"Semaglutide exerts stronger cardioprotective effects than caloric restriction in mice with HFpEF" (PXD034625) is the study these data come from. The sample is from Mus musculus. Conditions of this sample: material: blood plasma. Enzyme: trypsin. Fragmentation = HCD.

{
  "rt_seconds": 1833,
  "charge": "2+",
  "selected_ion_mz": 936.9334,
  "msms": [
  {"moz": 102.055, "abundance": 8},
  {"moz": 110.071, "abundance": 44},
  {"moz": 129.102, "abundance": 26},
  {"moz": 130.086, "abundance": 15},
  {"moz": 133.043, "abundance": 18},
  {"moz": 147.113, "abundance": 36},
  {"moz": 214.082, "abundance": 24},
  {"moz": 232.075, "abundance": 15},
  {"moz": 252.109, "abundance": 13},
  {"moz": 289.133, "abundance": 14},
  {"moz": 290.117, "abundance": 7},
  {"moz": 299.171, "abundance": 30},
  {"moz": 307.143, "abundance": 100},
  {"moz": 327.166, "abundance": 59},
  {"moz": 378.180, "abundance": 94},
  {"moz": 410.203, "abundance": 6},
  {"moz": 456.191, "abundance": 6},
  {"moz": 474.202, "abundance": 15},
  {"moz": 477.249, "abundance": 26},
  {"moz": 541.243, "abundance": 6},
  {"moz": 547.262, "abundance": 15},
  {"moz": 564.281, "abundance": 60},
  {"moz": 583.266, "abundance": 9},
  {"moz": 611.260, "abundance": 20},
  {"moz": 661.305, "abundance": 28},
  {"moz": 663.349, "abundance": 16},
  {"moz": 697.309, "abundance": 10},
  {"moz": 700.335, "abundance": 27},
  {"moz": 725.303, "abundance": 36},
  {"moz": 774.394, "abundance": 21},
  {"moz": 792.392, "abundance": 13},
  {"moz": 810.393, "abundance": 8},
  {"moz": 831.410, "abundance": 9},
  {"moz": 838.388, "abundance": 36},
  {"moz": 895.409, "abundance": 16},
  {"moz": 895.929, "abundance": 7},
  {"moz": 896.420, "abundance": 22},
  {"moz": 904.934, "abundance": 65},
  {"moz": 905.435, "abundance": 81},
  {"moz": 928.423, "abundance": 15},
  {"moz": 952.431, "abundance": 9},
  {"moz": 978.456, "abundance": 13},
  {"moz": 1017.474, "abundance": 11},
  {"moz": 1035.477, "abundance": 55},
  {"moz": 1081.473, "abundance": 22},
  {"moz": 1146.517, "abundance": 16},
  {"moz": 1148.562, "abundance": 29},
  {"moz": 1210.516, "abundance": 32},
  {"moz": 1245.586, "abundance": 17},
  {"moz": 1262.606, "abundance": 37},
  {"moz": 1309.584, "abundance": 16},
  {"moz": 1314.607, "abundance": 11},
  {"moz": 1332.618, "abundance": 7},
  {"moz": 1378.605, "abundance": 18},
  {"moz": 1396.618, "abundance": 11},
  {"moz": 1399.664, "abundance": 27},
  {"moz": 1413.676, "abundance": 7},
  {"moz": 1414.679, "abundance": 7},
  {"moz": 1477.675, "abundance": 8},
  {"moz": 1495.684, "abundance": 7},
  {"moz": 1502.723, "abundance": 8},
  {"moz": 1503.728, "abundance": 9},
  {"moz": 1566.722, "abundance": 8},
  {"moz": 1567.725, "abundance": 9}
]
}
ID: [+27.9949]-ANLM[+15.9949]HNLGGEEVSVAC[+57.0215]K [likely, 80%]
Fragment ions: 147.11 = y1, 307.14 = y2, 378.18 = y3, 477.25 = y4, 564.28 = y5, 663.35 = y6, 792.39 = y7, 978.46 = y9, 1035.48 = y10, 1148.56 = y11, 1262.61 = y12, 1399.66 = y13, 700.34 = y13++, 214.08 = b2, 327.17 = b3, 474.20 = b4, 611.26 = b5, 725.30 = b6, 838.39 = b7, 895.41 = b8, 952.43 = b9, 1081.47 = b10, 541.24 = b10++, 1210.52 = b11, 1309.58 = b12, 1396.62 = b13, 1495.68 = b14, 1566.72 = b15, 129.10 = y1-H2O, 130.09 = y1-NH3, 289.13 = y2-H2O, 290.12 = y2-NH3, 1017.47 = y10-H2O, 1245.59 = y12-NH3, 410.20 = b4-CH4SO, 456.19 = b4-H2O, 547.26 = b5-CH4SO, 661.31 = b6-CH4SO, 774.39 = b7-CH4SO, 831.41 = b8-CH4SO, 1146.52 = b11-CH4SO, 1332.62 = b13-CH4SO, 1378.61 = b13-H2O, 1477.68 = b14-H2O, 1502.72 = b15-CH4SO, 299.17 = a3, 583.27 = a5, 697.31 = a6, 810.39 = a7, 904.93 = precursor-CH4SO++, 928.42 = precursor-NH3++, 232.08 = int. AC[+57.0215], 252.11 = int. HN, 102.06 = immonium E, 110.07 = immonium H, 133.04 = immonium C(cam), 905.44 = precursor-CH4SO++ M+1, 1503.73 = b15-CH4SO M+1, 1567.73 = b15 M+1